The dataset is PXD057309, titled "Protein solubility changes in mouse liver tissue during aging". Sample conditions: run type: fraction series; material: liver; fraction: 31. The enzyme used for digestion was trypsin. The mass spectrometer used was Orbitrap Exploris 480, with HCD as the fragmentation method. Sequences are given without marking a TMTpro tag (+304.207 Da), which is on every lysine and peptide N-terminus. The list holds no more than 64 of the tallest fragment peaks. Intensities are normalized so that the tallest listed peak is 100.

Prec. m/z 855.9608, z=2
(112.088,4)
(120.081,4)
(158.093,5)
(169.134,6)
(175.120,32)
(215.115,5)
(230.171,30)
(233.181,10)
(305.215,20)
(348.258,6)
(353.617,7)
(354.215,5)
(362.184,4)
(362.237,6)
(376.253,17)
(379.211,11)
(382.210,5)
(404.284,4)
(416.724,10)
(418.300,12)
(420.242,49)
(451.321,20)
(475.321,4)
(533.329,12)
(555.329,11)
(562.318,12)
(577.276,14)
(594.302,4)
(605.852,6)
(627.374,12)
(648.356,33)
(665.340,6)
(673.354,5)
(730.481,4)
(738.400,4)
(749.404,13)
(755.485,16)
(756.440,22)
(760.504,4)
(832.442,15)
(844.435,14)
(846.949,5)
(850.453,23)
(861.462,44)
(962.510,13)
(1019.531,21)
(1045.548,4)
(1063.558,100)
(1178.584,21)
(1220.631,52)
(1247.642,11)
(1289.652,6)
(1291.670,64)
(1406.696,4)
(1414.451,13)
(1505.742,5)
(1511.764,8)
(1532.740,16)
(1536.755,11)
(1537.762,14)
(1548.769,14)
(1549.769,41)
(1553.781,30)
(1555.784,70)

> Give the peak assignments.
175.120 (y1); 379.211 (y3); 594.302 (y5); 665.340 (y6); 861.462 (y8); 962.510 (y9); 1063.558 (y10); 1178.584 (y11); 1291.670 (y12); 420.242 (b1); 533.329 (b2); 648.356 (b3); 749.404 (b4); 850.453 (b5); 158.093 (y1-17); 215.115 (y2-17); 362.184 (y3-17); 577.276 (y5-17); 844.435 (y8-17); 1045.548 (y10-18); 832.442 (b5-18); 846.949 (p-18^2); 382.210 (internal PVAN); 112.088 (imm R-17); 120.081 (imm F); 305.215 (tag ion)

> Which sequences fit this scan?
DIDTTPVANTFGR
Reliability: near certain
Next best: none